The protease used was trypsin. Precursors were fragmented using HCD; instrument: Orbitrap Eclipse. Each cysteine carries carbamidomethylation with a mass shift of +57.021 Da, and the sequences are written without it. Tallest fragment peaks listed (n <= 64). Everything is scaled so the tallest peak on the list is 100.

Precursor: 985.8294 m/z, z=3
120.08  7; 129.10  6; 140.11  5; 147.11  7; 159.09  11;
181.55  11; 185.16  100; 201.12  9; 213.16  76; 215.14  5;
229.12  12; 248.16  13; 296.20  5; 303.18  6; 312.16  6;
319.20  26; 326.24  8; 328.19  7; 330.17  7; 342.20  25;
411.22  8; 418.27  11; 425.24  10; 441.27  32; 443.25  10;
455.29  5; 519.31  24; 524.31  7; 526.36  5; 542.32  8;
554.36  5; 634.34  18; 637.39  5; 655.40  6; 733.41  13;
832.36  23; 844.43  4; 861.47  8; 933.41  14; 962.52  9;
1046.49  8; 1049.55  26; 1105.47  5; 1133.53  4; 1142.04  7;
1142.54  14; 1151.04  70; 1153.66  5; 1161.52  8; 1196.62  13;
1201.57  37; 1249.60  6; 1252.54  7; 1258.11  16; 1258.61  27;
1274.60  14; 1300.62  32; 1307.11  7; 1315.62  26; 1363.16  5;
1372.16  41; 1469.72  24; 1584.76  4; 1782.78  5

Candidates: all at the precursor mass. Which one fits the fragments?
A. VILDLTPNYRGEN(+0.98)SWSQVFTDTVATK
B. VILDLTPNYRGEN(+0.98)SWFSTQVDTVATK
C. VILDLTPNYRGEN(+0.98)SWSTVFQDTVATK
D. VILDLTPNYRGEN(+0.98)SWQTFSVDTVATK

B; VILDLTPNYRGEN(+0.98)SWFSTQVDTVATK.

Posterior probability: 0.90
Alternatives: VILDLTPN(+0.98)YRGENSWFSTQVDTVATK 0.05
Peak identities for the first candidate:
ion	m/z
a2	185.16
b2	213.16
y20^2	1151.04
y24^2	1372.16
y21^2	1201.57
b4	441.27
y22^2 13C	1258.61
y10	1049.55
y3	319.20
y23^2	1315.62
internal-ILD	342.20
y5	519.31
y13	1469.72
y6	634.34
y22^2	1258.11
y20-NH3^2	1142.54
y2	248.16
y11	1196.62
y7	733.41
internal-LD	229.12
y4	418.27
Imm-W	159.09
internal-LDLT	443.25
y9	962.52
y4-NH3^2	201.12
b3	326.24
y8	861.47
y23-NH3^2	1307.11
Imm-F	120.08
y1	147.11
y20-H2O^2	1142.04
internal-DLT	330.17
y1-H2O	129.10
b6	655.40
internal-DLT-H2O	312.16
y22-NH3^2	1249.60
y24-H2O^2	1363.16
a5	526.36
b6-H2O	637.39
internal-ILDL	455.29
internal-LT	215.14
b5	554.36
y14	1584.76